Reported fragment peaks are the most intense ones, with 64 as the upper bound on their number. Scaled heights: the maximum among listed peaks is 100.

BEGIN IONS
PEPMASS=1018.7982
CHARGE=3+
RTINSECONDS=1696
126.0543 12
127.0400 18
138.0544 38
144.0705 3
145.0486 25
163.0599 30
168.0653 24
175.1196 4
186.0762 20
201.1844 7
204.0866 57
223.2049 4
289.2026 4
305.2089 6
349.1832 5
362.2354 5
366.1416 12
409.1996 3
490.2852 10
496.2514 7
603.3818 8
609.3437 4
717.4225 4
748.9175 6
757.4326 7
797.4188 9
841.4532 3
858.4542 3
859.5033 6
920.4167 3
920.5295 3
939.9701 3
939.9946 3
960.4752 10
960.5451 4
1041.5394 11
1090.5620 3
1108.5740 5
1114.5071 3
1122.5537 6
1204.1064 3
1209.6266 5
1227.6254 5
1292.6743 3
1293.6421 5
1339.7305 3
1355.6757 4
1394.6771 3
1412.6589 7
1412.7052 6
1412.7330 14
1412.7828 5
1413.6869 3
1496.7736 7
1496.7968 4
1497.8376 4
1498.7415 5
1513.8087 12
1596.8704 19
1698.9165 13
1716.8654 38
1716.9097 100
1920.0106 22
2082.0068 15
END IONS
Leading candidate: (+304.21)-GQLNSTLFSSR plus an N-glycan near 1541 Da; its composition is open
Estimated confidence: 90%
Observed mass: 3053.373 Da
Explained peaks: 138.0544 is oxonium HexNAc fragment, 168.0653 is oxonium HexNAc-2H2O, 175.1196 is y1, 186.0762 is oxonium HexNAc-H2O, 204.0866 is oxonium HexNAc, 349.1832 is y3, 362.2354 is b1, 366.1416 is oxonium HexHexNAc, 490.2852 is b2, 496.2514 is y4, 603.3818 is b3, 609.3437 is y5, 717.4225 is b4, 797.4188 is y7, 1041.5394 is Y3 2+, 1122.5537 is Y4 2+, 1339.7305 is b10, 1513.8087 is Y0, 1716.9097 is Y1, 1920.0106 is Y2, 2082.0068 is Y3

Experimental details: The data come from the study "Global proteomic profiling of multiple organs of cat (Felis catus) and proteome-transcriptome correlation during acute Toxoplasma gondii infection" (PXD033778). Source species: Felis catus. Tissue lysed in urea/thiourea, trypsin digestion, 8-plex iTRAQ labelling, SCX into 20 fractions, nanoLC on C18, TripleTOF 5600 data-dependent acquisition. Enzyme: trypsin. The instrument used was TripleTOF 5600.